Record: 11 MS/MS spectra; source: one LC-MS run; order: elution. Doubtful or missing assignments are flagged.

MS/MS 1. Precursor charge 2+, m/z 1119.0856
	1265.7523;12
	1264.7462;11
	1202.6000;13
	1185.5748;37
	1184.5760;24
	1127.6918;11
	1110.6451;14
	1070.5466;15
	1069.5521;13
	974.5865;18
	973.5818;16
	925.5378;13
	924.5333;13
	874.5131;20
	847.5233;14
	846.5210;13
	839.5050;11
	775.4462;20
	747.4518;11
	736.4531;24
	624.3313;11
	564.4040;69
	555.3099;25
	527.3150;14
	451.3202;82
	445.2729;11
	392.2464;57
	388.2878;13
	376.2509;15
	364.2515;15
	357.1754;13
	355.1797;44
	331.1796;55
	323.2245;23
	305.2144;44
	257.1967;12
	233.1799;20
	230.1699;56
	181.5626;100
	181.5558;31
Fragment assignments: 305.2144 is whole tag; 451.3202 is y1; 564.4040 is y2; 736.4531 is y4; 924.5333 is y6; 925.5378 is y6 iso1
Peptide candidates:
1. LK(+304.21)SYC(+57.02)NDQSTGDIK(+304.21) (confidence 90%)

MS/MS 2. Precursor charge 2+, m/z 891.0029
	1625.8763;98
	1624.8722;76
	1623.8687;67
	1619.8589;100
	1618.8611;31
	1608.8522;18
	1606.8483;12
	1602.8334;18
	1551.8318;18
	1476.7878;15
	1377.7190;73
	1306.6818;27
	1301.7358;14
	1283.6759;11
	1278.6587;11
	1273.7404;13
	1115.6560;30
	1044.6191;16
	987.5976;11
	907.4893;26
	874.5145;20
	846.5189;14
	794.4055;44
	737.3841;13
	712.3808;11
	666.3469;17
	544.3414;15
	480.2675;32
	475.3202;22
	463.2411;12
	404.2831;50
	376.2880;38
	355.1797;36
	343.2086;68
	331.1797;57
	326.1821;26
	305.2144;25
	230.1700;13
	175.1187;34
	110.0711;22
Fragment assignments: 175.1187 is y1; 305.2144 is whole tag; 376.2880 is a1; 404.2831 is b1; 846.5189 is b5
Peptide candidates:
1. (+304.21)-VSELIIPTM(+15.99)ETAR with an M+1 precursor (confidence 25%)

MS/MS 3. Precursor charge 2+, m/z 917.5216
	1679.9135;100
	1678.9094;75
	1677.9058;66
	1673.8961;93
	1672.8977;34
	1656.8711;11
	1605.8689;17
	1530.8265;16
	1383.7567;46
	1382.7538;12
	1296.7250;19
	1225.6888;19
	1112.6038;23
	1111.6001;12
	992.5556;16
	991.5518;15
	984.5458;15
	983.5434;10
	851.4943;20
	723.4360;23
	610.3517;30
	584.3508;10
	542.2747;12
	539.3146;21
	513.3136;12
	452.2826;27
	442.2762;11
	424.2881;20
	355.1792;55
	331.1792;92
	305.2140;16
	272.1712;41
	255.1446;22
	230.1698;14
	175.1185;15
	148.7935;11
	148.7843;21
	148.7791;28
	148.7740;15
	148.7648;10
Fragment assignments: 175.1185 is y1; 305.2140 is whole tag; 424.2881 is a1; 452.2826 is b1; 539.3146 is b2; 610.3517 is b3; 723.4360 is b4; 1111.6001 is y10; 1382.7538 is y13
Peptide candidates:
1. (+304.21)-FSALVPAFDPRPGR (confidence 45%)

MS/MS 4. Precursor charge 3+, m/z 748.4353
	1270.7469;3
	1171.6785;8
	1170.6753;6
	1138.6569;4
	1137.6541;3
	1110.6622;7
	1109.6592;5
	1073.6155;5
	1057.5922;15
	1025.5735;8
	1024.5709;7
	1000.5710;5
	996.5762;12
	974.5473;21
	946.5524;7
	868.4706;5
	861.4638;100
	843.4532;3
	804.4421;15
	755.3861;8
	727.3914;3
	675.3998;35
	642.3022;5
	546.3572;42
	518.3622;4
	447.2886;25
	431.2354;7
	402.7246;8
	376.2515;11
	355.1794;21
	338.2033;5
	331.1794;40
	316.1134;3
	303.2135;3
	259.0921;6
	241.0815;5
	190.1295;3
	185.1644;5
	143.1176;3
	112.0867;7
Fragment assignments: none made
Peptide candidates: none found

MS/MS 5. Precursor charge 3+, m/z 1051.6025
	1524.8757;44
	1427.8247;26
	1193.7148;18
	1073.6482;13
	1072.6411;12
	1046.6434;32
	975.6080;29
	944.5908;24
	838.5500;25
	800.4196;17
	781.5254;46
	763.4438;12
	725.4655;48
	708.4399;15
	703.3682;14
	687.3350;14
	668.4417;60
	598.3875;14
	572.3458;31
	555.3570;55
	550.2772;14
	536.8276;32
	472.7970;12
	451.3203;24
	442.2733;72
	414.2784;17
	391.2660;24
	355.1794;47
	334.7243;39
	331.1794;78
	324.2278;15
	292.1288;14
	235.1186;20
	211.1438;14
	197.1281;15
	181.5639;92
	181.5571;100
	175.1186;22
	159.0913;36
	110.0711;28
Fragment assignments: 110.0711 is Imm-H; 159.0913 is Imm-W; 175.1186 is y1; 211.1438 is LP internal; 235.1186 is PH internal; 292.1288 is YQ internal; 324.2278 is LPL internal; 334.7243 is b3^2; 391.2660 is b4^2; 414.2784 is a1; 442.2733 is b1; 472.7970 is b5^2; 536.8276 is b6^2; 550.2772 is PPHFA internal; 555.3570 is b2; 572.3458 is b7^2; 668.4417 is b3; 687.3350 is PPHFAH internal; 703.3682 is PHFAHL internal; 708.4399 is y6-17; 725.4655 is y6; 781.5254 is b4; 838.5500 is y7; 944.5908 is b5; 975.6080 is y8; 1046.6434 is y9; 1072.6411 is b6; 1073.6482 is b6 iso1; 1193.7148 is y10; 1427.8247 is y12; 1524.8757 is y13
Peptide candidates:
1. (+304.21)-HLLLYQALGWQPPHFAHLPLLLNR with an M+1 precursor (confidence 60%)
2. (+304.21)-HLLLYQALGWQ(+0.98)PPHFAHLPLLLNR (confidence 35%)
A deamidated peptide is hard to tell from a heavier isotope of the unmodified one.

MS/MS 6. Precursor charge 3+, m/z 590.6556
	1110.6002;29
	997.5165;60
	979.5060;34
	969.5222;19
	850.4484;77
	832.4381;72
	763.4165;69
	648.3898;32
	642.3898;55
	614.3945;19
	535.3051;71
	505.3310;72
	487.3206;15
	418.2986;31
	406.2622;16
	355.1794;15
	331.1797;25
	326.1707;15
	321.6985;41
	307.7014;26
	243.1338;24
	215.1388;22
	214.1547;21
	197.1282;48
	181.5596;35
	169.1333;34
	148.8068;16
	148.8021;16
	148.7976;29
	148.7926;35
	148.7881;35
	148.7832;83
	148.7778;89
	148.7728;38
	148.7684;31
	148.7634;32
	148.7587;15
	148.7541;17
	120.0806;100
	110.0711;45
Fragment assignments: 120.0806 is Imm-F; 406.2622 is b1; 535.3051 is b2; 648.3898 is b3; 763.4165 is b4; 832.4381 is b5-18; 850.4484 is b5; 969.5222 is a6; 979.5060 is b6-18; 997.5165 is b6; 1110.6002 is b7
Peptide candidates:
1. (+304.21)-TELDSFLIEITAN (confidence 99%)

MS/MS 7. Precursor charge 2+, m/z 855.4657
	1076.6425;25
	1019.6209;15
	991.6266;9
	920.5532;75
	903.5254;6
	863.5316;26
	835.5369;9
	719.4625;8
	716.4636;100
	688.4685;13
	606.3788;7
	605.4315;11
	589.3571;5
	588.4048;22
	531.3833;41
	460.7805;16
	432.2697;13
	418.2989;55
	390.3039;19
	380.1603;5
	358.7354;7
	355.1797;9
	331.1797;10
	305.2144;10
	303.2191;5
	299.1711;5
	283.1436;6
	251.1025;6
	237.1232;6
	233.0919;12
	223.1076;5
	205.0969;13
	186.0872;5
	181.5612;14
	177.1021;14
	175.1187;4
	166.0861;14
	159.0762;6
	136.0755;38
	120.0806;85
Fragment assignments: 120.0806 is Imm-F; 136.0755 is Imm-Y; 159.0762 is SA internal; 166.0861 is y1; 177.1021 is FG-28 internal; 186.0872 is GQ internal; 205.0969 is FG internal; 223.1076 is YS-28 internal; 233.0919 is YS-18 internal; 237.1232 is y2; 251.1025 is YS internal; 299.1711 is IGQ internal; 305.2144 is whole tag; 390.3039 is a1; 418.2989 is b1; 531.3833 is b2; 588.4048 is b3; 688.4685 is a4; 716.4636 is b4; 835.5369 is a5; 863.5316 is b5; 903.5254 is b6-17; 920.5532 is b6; 991.6266 is a7; 1019.6209 is b7; 1076.6425 is b8
Peptide candidates:
1. (+304.21)-LIGQFGVGFYSAF (confidence 95%)

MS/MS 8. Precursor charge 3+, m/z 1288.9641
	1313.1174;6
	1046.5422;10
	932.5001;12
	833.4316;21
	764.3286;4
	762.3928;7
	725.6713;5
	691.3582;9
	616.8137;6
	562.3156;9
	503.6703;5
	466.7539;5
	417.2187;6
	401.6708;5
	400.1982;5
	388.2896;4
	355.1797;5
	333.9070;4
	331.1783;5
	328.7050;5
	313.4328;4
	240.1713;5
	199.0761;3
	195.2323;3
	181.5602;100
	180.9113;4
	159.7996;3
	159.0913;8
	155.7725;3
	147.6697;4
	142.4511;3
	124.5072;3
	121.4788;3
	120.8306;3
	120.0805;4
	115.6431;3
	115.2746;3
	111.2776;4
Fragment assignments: 120.0805 is Imm-F; 159.0913 is Imm-W; 400.1982 is VNW internal; 562.3156 is b3; 691.3582 is b4; 762.3928 is b5; 833.4316 is b6; 932.5001 is b7; 1046.5422 is b8
Peptide candidates:
1. (+304.21)-AADEAAVNWVFVTDTLNFSFWSEQDEHK(+304.21) (confidence 60%)

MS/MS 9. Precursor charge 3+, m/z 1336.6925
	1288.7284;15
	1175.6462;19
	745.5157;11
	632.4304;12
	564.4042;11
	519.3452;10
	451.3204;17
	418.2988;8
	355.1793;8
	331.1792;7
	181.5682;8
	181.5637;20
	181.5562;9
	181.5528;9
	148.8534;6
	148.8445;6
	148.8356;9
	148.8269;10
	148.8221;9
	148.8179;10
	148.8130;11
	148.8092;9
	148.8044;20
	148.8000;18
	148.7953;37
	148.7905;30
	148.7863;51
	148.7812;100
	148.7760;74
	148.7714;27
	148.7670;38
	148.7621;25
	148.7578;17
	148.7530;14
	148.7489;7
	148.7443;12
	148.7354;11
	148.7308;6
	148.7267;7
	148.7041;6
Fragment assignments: 418.2988 is b1; 451.3204 is y1; 519.3452 is b2; 564.4042 is y2; 632.4304 is b3; 745.5157 is b4; 1175.6462 is b8; 1288.7284 is b9
Peptide candidates:
1. (+304.21)-LTIIGEEDLPSEEVDQELIEDSQWEEILK(+304.21) (confidence 90%)

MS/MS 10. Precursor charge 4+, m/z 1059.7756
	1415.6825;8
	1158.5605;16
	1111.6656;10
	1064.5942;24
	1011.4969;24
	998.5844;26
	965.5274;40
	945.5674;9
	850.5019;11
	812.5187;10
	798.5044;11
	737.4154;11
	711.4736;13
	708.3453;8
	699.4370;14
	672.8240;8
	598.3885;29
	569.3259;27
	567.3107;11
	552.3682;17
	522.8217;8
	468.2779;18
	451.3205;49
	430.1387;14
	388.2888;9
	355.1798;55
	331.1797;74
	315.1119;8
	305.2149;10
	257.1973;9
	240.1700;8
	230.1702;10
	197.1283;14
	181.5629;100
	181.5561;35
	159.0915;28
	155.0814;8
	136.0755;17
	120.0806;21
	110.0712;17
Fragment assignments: 110.0712 is Imm-H; 120.0806 is Imm-F; 136.0755 is Imm-Y; 159.0915 is Imm-W; 305.2149 is whole tag; 315.1119 is PGC(+57.02) internal; 430.1387 is PGC(+57.02)D internal; 451.3205 is y1; 567.3107 is b2; 598.3885 is y2; 711.4736 is y3; 798.5044 is y4; 1011.4969 is b6; 1158.5605 is b7; 1415.6825 is b9
Peptide candidates:
1. (+304.21)-FDTVEDFWALYNHIQLSSNLM(+15.99)PGC(+57.02)DYSLFK(+304.21) with an M+1 precursor (confidence 70%)
2. (+304.21)-FDTVEDFWALYNHIQLSSNLMP(+15.99)GC(+57.02)DYSLFK(+304.21) with an M+1 precursor (confidence 5%)
The doubt is over which residue is modified.

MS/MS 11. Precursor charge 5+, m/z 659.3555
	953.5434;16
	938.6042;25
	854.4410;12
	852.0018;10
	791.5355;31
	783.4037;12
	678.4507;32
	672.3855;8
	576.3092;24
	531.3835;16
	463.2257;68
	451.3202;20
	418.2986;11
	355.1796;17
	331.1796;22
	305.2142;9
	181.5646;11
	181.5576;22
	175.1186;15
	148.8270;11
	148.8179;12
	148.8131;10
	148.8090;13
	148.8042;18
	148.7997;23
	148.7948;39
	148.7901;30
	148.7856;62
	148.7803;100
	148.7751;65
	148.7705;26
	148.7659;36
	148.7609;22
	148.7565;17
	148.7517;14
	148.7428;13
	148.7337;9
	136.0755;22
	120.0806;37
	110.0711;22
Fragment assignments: 110.0711 is Imm-H; 120.0806 is Imm-F; 175.1186 is y1; 305.2142 is whole tag; 418.2986 is b1; 463.2257 is y4; 531.3835 is b2; 576.3092 is y5; 678.4507 is b3; 791.5355 is b4; 938.6042 is b5; 953.5434 is b14^2
Peptide candidates:
1. (+304.21)-LLFIFLLGHDIDFGHM(+15.99)EAVNLLSSNR with an M+1 precursor (confidence 75%)
2. (+304.21)-LLFIFLLGHDIDFGHM(+15.99)EAVN(+0.98)LLSSNR (confidence 15%)
A deamidated peptide is hard to tell from a heavier isotope of the unmodified one.

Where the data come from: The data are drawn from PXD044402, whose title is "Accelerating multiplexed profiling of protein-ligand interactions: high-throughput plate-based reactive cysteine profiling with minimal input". Taxon: Homo sapiens. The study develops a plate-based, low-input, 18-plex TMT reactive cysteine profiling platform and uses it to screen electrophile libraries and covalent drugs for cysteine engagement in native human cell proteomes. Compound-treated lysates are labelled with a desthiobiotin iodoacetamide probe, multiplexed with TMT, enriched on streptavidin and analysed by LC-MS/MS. Conditions of this sample: strain: HEK293T; material: cell lysate; extract: DBIA-labelled cysteine peptides, streptavidin enrichment. Proteins were proteolysed with trypsin. The peptide ions were fragmented by HCD; the mass spectrometer was Orbitrap Eclipse.